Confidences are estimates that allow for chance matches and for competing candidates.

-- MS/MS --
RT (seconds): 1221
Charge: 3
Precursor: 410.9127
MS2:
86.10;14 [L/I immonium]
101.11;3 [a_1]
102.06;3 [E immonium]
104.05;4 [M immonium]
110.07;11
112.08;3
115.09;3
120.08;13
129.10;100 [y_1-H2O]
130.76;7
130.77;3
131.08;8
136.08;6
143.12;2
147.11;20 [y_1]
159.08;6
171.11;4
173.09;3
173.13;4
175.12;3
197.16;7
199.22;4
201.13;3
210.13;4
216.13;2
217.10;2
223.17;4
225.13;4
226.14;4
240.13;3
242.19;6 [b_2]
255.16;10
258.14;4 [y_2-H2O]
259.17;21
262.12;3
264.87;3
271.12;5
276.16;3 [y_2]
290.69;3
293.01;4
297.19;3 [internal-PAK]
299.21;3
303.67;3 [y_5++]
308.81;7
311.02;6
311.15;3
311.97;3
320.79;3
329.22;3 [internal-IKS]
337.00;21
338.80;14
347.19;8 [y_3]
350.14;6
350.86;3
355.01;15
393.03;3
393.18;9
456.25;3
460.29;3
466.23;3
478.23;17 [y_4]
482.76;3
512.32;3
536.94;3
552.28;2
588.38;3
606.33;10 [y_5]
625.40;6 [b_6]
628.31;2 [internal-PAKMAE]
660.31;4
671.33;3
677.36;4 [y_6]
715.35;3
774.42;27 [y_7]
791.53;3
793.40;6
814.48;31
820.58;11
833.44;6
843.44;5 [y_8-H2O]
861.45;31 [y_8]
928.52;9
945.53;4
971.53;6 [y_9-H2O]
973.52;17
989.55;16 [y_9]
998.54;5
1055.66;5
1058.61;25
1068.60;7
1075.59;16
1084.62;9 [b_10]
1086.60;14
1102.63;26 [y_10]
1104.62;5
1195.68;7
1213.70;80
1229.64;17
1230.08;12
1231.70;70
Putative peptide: KIKSPAKMAEK
Confidence: very high
Mods: none
Molecular formula: C54H99N15O15S
Monoisotopic mass: 1229.7166 Da
Mass error: -0.2 ppm
From protein: Regulator of G-protein signaling 5 (RGS5, O15539)
Position in protein: 102-112
Protein's organism: Homo sapiens
Precursor neutral mass: 1229.716 Da
Residues the ladder does not order: none

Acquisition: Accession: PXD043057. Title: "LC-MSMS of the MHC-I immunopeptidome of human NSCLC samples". Sample source (organism): Homo sapiens. The sample: material: lung tumor tissue; clinical group: non-small cell lung carcinoma; extract: MHC class I immunoprecipitation (W6/32), eluted peptides. These are peptides measured without any protease digest. Source instrument: orbitrap.